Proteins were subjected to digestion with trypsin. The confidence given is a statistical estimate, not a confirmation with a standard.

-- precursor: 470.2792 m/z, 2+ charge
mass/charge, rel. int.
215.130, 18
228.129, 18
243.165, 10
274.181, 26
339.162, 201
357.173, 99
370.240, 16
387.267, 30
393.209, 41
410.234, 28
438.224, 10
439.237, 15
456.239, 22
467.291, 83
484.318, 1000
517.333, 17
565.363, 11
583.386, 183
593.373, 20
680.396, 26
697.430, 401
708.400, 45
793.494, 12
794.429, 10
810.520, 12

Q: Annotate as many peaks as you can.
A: 274.181 (y2 +VR); 387.267 (y3 +I); 484.318 (y4 +P); 583.386 (y5 +V); 697.430 (y6 +N); 357.173 (b3 +ELN); 456.239 (b4 +V); 370.240 (y3-NH3); 467.291 (y4-NH3); 680.396 (y6-NH3); 339.162 (b3-H2O)

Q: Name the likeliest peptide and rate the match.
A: ELNVPIVR
Confidence in the match: 99%

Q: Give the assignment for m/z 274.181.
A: m/z 274.181, ion y2, the last 2 residues (VR), charge 1+.

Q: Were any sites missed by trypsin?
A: The peptide contains none.

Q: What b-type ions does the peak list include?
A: b3 and b4.

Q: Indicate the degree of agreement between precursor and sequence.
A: We calculate m/z 470.2847, so the error is -11.8 ppm.